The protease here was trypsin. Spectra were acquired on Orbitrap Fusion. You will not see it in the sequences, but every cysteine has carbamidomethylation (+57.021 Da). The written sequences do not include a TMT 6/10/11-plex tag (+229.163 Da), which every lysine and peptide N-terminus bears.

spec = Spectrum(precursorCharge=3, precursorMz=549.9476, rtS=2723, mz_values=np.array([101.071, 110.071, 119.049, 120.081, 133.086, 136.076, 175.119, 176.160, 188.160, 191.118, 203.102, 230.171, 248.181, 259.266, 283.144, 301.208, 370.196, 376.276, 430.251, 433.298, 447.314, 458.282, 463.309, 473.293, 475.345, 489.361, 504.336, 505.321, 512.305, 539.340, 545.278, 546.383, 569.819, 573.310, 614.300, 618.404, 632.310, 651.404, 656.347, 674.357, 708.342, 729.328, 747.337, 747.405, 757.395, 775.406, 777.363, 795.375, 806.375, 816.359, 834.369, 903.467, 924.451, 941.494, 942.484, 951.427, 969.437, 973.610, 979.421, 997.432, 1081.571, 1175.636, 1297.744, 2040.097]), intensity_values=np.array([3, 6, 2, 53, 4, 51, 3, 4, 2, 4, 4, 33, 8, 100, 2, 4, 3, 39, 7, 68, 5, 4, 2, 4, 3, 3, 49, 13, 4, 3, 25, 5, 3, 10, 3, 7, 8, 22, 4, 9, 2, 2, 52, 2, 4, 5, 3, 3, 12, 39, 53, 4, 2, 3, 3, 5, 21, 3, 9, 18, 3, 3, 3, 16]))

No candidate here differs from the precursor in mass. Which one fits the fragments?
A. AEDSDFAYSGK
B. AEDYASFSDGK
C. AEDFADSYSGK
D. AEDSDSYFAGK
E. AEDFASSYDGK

Which one? D, AEDSDSYFAGK.

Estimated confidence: almost certain
Peak annotations: Imm-F = 120.081, Imm-Y = 136.076, tag ion = 230.171, b1 = 301.208, y1 = 376.276, b2 = 430.251, y2 = 433.298, y3 = 504.336, b3 = 545.278, b4-H2O = 614.300, b4 = 632.310, y4 = 651.404, b5-H2O = 729.328, b5 = 747.337, a6 = 806.375, b6-H2O = 816.359, b6 = 834.369, a7 = 969.437, b7-H2O = 979.421, b7 = 997.432
Probably mixed in: LDDTTQQIEK (3+), giving b2 = 458.282, y2 = 505.321, b3 = 573.310, y3 = 618.404, b4 = 674.357, b5 = 775.406, b6 = 903.467